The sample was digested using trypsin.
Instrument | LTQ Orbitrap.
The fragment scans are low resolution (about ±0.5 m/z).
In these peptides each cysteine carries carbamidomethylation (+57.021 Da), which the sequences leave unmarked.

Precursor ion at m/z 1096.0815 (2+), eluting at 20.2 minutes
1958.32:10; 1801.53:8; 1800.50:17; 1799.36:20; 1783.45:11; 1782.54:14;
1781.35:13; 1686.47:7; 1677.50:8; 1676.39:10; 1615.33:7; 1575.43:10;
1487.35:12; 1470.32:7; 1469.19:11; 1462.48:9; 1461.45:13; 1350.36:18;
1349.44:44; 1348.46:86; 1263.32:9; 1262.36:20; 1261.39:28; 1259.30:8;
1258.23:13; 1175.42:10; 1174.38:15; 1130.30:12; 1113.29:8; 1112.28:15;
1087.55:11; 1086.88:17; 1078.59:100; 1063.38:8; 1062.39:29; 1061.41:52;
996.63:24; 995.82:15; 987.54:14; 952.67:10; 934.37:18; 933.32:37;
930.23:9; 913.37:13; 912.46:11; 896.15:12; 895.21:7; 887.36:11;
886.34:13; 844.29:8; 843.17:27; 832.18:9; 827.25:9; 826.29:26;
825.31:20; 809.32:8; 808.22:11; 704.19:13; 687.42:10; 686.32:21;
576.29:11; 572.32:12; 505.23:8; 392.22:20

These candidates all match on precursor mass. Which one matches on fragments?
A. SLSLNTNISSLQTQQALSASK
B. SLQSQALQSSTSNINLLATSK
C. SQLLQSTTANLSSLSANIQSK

A; SLSLNTNISSLQTQQALSASK. Tally of matched b and y ions: 24 for A, 2 for B and 3 for C.

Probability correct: 0.99
Fragment matches: 392.22 -> y4, 505.23 -> y5, 576.29 -> y6, 704.19 -> y7, 825.31 -> b8-H2O, 826.29 -> b8-NH3, 827.25 -> b8-NH3 M+1, 832.18 -> y8, 843.17 -> b8, 844.29 -> b8 M+1, 913.37 -> b9-NH3, 930.23 -> b9, 933.32 -> y9, 934.37 -> y9 M+1, 952.67 -> y18^2, 995.82 -> y19^2, 1061.41 -> y10, 1062.39 -> y10 M+1, 1086.88 -> precursor-H2O^2, 1112.28 -> b11-H2O, 1130.30 -> b11, 1174.38 -> y11, 1175.42 -> y11 M+1, 1258.23 -> b12, 1259.30 -> b12 M+1, 1261.39 -> y12, 1262.36 -> y12 M+1, 1348.46 -> y13, 1349.44 -> y13 M+1, 1461.45 -> y14, 1462.48 -> y14 M+1, 1487.35 -> b14, 1575.43 -> y15, 1615.33 -> b15, 1686.47 -> b16